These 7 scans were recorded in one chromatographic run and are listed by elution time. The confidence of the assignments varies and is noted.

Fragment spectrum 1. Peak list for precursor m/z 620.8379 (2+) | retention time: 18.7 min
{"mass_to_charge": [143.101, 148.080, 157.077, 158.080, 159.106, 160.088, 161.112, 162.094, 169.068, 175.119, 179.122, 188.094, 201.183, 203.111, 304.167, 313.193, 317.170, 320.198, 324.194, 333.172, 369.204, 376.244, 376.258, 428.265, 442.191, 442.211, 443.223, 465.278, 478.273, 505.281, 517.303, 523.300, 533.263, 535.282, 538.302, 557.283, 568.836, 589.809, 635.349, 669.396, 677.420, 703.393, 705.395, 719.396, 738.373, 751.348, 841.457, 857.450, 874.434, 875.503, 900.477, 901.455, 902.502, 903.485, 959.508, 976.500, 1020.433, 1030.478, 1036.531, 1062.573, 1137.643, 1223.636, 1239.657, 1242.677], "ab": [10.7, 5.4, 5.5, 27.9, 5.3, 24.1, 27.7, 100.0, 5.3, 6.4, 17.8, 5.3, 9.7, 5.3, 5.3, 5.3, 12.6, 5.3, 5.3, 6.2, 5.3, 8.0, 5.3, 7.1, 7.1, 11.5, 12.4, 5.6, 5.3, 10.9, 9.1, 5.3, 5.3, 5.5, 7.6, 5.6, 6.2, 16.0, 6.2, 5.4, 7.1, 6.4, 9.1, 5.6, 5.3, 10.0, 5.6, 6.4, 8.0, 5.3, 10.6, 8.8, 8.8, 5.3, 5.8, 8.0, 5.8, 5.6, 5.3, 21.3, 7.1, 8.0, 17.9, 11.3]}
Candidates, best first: unassigned

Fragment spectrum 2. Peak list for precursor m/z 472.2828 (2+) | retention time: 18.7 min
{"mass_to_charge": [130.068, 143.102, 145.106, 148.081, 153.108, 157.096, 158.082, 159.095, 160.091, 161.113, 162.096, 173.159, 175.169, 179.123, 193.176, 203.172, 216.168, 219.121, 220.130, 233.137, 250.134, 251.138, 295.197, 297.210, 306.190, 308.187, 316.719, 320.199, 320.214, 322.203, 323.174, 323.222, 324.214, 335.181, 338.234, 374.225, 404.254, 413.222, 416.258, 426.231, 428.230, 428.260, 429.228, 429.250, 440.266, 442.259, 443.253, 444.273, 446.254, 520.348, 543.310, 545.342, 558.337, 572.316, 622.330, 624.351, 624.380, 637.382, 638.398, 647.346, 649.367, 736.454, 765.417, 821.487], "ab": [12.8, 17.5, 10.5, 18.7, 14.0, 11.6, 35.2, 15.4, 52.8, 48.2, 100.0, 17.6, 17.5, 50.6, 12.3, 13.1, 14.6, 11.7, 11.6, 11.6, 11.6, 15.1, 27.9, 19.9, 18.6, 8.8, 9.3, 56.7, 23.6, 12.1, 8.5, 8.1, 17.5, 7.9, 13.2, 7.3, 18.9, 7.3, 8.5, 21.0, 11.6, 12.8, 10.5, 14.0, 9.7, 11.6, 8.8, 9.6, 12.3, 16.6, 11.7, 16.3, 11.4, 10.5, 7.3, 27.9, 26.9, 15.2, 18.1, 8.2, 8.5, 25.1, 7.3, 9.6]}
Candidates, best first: unidentified

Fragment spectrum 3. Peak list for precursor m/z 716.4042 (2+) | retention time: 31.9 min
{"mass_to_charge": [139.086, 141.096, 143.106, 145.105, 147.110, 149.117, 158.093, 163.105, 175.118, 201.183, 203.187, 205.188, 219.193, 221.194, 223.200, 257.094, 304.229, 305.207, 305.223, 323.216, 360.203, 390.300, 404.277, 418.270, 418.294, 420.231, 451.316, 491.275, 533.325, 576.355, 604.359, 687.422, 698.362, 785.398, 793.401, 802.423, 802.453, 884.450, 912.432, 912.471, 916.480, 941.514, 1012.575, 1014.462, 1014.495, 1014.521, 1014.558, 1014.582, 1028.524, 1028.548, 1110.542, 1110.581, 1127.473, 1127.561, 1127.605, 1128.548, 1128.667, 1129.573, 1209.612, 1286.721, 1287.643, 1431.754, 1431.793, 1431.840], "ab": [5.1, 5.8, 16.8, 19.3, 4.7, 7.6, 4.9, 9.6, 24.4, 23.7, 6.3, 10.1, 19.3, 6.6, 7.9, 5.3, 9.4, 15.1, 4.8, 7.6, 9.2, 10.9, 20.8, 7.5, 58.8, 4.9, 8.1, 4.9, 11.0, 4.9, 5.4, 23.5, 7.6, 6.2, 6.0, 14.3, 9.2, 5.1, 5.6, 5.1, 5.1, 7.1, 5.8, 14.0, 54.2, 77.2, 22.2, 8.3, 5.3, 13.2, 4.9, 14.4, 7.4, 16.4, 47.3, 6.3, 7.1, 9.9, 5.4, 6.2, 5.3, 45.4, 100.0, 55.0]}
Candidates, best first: unidentified

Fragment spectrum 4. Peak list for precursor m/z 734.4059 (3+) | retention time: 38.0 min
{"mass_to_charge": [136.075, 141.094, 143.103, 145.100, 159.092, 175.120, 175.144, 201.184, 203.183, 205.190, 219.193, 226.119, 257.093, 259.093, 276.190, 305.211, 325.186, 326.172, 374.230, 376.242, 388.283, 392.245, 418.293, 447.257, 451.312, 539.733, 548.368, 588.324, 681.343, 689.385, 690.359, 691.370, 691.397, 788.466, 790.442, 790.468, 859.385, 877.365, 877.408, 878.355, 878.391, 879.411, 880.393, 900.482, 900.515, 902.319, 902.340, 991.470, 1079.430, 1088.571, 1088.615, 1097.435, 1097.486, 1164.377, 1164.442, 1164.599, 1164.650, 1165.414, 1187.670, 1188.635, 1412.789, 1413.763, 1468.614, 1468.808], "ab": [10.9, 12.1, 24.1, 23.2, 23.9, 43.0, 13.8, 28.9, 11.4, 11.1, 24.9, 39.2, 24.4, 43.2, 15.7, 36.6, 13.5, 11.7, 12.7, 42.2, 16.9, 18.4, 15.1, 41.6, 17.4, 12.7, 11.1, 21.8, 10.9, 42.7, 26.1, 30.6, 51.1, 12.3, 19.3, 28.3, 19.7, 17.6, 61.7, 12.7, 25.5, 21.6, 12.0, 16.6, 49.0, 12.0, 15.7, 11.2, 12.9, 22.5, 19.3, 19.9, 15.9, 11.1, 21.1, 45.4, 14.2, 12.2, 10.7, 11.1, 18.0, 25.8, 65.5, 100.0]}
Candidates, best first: no peptide assigned

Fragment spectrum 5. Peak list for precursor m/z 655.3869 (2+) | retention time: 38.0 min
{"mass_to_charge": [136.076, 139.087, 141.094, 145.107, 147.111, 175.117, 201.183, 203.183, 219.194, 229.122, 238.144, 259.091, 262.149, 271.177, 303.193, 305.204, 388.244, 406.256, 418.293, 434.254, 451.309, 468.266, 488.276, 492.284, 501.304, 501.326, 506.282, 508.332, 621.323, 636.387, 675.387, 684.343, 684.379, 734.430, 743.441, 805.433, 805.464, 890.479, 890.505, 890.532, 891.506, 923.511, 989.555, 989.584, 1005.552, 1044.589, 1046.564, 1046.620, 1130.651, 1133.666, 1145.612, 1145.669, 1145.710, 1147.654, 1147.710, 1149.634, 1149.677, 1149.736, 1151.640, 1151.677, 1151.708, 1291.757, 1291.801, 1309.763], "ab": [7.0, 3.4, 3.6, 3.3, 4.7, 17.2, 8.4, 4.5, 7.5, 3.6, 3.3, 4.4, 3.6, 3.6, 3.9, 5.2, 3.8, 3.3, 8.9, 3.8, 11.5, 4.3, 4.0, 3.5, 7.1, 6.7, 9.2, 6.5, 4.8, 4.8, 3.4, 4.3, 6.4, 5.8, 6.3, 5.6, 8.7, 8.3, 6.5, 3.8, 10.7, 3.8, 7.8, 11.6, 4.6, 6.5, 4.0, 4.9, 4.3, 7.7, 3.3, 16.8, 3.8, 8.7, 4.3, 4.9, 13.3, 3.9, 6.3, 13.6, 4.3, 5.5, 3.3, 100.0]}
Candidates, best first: not identified

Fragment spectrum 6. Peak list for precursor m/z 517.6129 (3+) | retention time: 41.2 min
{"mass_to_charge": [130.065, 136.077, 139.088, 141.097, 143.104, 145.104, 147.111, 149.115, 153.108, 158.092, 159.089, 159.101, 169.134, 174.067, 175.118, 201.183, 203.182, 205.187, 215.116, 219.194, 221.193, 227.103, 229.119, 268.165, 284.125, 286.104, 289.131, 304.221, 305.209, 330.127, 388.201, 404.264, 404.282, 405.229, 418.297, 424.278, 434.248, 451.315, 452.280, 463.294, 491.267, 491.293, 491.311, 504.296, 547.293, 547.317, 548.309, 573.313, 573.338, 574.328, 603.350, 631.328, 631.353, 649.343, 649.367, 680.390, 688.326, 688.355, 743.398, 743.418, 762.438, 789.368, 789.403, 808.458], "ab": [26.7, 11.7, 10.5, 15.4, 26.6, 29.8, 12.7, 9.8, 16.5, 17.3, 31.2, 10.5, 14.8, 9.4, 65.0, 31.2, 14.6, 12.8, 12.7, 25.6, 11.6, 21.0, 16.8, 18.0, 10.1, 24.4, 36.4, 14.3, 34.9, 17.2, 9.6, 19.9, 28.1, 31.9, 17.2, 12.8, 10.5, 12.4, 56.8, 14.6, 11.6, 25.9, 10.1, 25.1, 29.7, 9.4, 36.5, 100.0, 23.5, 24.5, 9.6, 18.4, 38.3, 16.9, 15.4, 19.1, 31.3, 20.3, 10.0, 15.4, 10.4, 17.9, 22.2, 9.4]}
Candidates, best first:
1. (+304.21)-LM(+15.99)DQVAAPMVR	0.40
Peak identities: {"y1-NH3": 158.092, "y1": 175.118, "tag ion": 305.209, "y3-NH3": 388.201, "y3": 405.229, "b1": 418.297, "b2-H2O": 547.317, "y5": 573.313, "y7": 743.418}

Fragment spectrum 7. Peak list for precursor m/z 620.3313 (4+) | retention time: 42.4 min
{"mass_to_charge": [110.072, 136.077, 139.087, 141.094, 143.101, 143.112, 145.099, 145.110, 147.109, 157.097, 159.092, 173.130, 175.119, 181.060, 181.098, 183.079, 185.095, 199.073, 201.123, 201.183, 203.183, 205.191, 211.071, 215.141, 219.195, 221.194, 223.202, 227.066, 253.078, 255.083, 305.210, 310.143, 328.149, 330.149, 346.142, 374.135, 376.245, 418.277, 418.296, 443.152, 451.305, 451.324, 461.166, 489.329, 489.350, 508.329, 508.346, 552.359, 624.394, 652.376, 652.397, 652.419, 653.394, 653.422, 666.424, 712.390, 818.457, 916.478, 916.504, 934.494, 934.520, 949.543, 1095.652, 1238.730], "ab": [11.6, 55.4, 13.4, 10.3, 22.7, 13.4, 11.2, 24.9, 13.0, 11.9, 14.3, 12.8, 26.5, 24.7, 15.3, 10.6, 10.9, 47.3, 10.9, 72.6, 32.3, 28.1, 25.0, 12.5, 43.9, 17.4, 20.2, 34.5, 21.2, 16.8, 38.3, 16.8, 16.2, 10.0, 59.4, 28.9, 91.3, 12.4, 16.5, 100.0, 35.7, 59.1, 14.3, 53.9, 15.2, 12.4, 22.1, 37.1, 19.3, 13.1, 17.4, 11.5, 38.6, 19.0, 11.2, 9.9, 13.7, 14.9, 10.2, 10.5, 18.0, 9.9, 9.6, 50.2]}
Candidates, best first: unidentified

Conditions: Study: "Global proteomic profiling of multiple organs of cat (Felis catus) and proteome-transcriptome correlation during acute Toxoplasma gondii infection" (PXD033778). Biological source: Felis catus. Experimental condition: time: 7 days post-infection. The peptides come from proteins digested with trypsin. The data come from TripleTOF 5600.